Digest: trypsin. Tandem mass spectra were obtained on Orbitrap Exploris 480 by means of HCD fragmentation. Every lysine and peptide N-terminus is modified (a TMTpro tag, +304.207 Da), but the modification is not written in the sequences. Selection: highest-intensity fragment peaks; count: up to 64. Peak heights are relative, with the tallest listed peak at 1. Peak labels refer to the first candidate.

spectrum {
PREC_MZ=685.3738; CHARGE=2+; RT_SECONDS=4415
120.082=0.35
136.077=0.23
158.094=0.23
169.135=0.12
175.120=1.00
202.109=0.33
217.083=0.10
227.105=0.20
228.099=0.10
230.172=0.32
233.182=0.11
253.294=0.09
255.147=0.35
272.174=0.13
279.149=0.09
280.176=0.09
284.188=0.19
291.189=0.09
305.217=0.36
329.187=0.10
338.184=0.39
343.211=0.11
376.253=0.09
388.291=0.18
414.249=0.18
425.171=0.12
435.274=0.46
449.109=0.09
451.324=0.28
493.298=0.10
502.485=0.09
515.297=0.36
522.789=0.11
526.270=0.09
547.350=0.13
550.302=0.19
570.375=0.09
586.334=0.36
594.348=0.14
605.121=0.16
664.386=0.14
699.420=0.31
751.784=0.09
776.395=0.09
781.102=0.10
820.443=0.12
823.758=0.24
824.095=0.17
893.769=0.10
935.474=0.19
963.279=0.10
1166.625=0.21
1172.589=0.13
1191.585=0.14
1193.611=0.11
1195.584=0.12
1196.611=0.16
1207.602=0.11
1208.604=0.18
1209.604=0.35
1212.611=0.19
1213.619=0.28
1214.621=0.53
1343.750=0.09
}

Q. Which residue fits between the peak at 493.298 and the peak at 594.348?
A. Delta = 101.050; match: threonine (T) (residue mass 101.048).

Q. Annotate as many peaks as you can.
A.
y1 175.120
y3 435.274
y4 550.302
y6 776.395
b2 493.298
b3 594.348
b5 820.443
b6 935.474
y1-NH3 158.094
Imm-F 120.082
tag ion 305.217

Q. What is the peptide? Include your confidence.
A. TSTPEDFIR, 0.98

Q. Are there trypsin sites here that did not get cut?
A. Zero.

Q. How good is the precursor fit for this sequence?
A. Against the calculated m/z of 685.3678, the error is +8.8 ppm.